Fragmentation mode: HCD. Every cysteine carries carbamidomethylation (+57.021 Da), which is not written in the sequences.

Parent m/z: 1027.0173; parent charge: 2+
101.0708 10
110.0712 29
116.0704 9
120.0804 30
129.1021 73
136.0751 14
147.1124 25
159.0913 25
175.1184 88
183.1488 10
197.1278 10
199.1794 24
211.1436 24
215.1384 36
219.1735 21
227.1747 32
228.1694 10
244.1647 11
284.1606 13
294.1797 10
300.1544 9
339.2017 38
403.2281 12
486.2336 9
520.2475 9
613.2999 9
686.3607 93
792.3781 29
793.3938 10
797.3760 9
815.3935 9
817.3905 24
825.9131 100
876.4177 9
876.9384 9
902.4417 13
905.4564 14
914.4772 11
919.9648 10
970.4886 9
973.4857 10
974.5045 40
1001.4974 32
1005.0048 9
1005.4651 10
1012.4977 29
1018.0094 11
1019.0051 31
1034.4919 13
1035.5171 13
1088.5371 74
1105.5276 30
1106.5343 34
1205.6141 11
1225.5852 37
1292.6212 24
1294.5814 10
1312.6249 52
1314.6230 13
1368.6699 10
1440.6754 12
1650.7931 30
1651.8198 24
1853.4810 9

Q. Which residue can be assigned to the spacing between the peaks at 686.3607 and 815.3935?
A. It works out to 129.0328, which fits glutamate (E) (residue mass 129.0426).

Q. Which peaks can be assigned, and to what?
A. y1 +R 175.1184 | y3 +LD 403.2281 | y5 +PW 686.3607 | y6 +E 815.3935 | y7 +V 914.4772 | y8 +S 1001.4974 | y9 +S 1088.5371 | y10 +H 1225.5852 | y10++ 613.2999 | y11 +S 1312.6249 | y12 +Q 1440.6754 | y16++ 919.9648 | y17++ +T 970.4886 | b2 +LT 215.1384 | b15 1650.7931 | b15++ 825.9131 | b2-H2O 197.1278 | b3-H2O 284.1606 | b10-NH3 1035.5171 | b15-NH3++ 817.3905 | prec-H2O++ 1018.0094 | internal PL-CO 183.1488 | internal PL 211.1436 | internal PLQ 339.2017 | imm(Q) 101.0708 | imm(H) 110.0712 | imm(W) 159.0913

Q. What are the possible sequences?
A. LTSTPLQSHSSVEPWLDR
Confidence: very high, 99%